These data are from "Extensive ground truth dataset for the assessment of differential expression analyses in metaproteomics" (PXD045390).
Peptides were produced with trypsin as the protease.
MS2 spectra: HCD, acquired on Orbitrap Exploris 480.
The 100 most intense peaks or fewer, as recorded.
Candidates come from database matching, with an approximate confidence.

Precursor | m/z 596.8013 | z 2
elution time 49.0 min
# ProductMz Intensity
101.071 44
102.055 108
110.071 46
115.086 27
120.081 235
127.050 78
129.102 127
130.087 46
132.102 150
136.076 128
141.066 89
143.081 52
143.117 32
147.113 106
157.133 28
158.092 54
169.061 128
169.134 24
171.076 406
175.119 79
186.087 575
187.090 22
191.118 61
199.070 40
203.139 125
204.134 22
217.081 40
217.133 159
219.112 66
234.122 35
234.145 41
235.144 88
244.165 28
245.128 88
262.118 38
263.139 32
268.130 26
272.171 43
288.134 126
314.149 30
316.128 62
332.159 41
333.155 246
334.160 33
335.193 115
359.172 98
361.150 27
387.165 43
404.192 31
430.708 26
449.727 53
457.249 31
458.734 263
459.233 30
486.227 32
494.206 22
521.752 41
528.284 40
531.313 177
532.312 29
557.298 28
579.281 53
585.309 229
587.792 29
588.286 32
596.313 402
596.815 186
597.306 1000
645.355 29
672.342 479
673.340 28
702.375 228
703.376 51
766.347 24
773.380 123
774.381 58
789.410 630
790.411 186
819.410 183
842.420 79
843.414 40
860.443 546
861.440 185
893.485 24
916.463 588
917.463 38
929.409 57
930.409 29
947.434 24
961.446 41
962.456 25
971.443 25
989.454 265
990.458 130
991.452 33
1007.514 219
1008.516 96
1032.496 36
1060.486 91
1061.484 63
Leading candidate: ANFASGNPVTSK (prob. 99%)
PTMs: none
Elemental formula: C51H81N15O18
Calculated monoisotopic mass: 1191.5884 Da
Intensity explained: 37%
Bonds covered: 9 of 11
Order not shown by the fragments: A1-N2, P8-V9
Peak labels: [(120.081, "imm. F"), (129.102, "y1-H2O"), (130.087, "y1-NH3"), (147.113, "y1"), (158.092, "a2"), (169.061, "b2-NH3"), (186.087, "b2"), (187.090, "b2 iso1"), (234.145, "y2"), (316.128, "b3-NH3"), (333.155, "b3"), (334.160, "b3 iso1"), (335.193, "y3"), (387.165, "b4-NH3"), (404.192, "b4"), (531.313, "y5"), (532.312, "y5 iso1"), (587.792, "prec-H2O(2+)"), (588.286, "prec-NH3(2+)"), (645.355, "y6"), (702.375, "y7"), (703.376, "y7 iso1"), (789.410, "y8"), (790.411, "y8 iso1"), (860.443, "y9"), (861.440, "y9 iso1"), (1007.514, "y10"), (1008.516, "y10 iso1")]